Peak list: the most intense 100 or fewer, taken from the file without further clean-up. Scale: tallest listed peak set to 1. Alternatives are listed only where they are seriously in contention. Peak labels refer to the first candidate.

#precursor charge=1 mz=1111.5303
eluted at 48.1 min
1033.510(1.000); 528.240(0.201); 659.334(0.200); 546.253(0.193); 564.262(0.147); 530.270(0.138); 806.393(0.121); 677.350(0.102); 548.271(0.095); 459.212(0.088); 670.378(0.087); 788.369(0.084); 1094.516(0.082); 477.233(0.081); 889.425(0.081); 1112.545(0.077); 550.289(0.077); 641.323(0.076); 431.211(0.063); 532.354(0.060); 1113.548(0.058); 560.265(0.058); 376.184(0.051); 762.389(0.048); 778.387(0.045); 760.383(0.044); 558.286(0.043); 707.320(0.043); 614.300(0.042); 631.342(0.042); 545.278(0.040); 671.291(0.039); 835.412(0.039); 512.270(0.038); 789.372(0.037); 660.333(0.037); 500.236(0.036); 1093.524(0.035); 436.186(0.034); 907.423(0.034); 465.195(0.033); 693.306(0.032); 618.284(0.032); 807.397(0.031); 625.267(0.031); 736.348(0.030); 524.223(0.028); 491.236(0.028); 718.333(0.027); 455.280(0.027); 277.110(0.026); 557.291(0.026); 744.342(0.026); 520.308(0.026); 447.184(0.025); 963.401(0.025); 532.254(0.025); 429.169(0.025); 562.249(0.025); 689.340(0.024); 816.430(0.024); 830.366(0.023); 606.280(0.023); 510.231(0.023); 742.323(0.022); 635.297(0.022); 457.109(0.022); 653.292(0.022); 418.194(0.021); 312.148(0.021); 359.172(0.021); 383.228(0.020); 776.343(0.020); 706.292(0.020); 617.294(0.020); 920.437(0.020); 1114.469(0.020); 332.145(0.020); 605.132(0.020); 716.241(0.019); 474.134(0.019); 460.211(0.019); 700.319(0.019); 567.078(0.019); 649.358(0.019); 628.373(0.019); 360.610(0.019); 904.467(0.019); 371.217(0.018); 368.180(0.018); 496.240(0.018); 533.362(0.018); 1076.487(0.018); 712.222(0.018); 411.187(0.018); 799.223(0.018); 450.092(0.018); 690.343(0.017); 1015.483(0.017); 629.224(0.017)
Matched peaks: 548.27 y4, 635.30 y5, 736.35 y6, 835.41 y7, 277.11 b2, 376.18 b3, 477.23 b4, 564.26 b5, 677.35 b6, 806.39 b7, 907.42 b8, 530.27 y4-H2O, 617.29 y5-H2O, 718.33 y6-H2O, 459.21 b4-H2O, 546.25 b5-H2O, 659.33 b6-H2O, 788.37 b7-H2O, 889.43 b8-H2O, 649.36 a6, 778.39 a7, 1093.52 prec-H2O, 1094.52 prec-NH3, 431.21 int(TSIE), 460.21 b4-H2O isotope, 660.33 b6-H2O isotope, 789.37 b7-H2O isotope, 807.40 b7 isotope
Call: EFVTSIETW
Conf.: almost certain, 99%
Modified residues: none; Formula: C52H74N10O17; Error: -0.3 ppm; Matched intensity: 37%; Bond coverage: 7 of 8; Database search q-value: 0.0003; Protein match: (Lyso)-N-acylphosphatidylethanolamine lipase (ABHD4, Q8TB40); Protein positions: 123-131; Species: Homo sapiens

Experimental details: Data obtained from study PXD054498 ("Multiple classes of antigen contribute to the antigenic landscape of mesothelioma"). Biological source: Homo sapiens. Experimental condition: material: pleural effusion cells; clinical group: epithelioid malignant pleural mesothelioma; extract: HLA class I peptides (W6/32 immunoprecipitation). Protease: none. MS/MS acquired on Bruker Daltonics timsTOF series.